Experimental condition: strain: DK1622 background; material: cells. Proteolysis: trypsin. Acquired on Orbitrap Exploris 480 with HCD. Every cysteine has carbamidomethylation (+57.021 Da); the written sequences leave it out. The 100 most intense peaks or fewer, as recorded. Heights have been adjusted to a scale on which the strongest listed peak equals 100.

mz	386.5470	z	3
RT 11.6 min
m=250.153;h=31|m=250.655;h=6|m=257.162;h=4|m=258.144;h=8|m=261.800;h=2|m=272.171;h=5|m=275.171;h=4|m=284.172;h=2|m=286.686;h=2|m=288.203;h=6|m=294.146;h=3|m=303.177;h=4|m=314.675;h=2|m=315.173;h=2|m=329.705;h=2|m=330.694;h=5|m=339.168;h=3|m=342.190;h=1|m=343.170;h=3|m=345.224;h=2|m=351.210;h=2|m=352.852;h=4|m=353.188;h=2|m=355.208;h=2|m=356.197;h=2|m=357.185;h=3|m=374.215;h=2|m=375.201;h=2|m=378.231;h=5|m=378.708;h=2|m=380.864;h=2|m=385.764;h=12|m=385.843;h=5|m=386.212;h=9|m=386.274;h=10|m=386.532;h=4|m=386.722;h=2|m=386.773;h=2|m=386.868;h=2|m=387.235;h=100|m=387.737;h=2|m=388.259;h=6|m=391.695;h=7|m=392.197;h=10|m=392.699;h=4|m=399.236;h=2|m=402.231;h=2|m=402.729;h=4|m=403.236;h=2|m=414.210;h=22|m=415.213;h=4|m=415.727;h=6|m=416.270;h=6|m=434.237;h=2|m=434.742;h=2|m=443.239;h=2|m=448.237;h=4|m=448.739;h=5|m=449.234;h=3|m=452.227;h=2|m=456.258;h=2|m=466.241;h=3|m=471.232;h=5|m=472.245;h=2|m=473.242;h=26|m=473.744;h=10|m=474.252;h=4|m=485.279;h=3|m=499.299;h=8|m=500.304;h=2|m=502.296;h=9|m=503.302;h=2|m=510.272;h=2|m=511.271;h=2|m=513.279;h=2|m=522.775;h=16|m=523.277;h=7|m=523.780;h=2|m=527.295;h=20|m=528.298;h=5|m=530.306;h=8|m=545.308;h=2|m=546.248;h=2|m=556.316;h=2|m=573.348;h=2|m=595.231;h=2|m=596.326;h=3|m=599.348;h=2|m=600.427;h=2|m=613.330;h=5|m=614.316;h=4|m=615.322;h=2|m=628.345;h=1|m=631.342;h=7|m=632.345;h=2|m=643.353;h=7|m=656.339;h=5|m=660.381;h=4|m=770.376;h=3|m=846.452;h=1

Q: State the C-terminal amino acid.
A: Lysine [K].

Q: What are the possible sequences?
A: AREGLENLQK
Est. probability: 99%

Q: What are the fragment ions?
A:
| m/z | ion |
|---|---|
| 414.21 | b4 |
| 527.30 | b5 |
| 386.21 | a4 |
| 502.30 | y4 |
| 258.14 | y2-NH3 |
| 499.30 | a5 |
| 631.34 | y5 |
| 388.26 | y3 |
| 528.30 | b5 isotope |
| 613.33 | y5-H2O |
| 656.34 | b6 |
| 614.32 | y5-NH3 |
| 275.17 | y2 |
| 257.16 | y2-H2O |
| 415.21 | b4 isotope |
| 770.38 | b7 |
| 485.28 | y4-NH3 |
| 357.19 | b3 |
| 343.17 | internal-REG |
| 503.30 | y4 isotope |
| 456.26 | internal-REGL |
| 632.35 | y5 isotope |
| 510.27 | b5-NH3 |
| 500.30 | a5 isotope |
| 615.32 | y5-NH3 isotope |
| 380.86 | parent-NH3 3+ |
| 628.35 | a6 |

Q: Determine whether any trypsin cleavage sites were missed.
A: The peptide has 1, after R2.

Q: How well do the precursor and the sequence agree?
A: The calculated m/z equals 386.5473; accordingly, the error equals -0.7 ppm.

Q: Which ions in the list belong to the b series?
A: b3, b4, b5, b6 and b7.

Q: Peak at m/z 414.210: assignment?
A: The m/z 414.210 peak is b4, meaning the first 4 residues (AREG), charge 1+.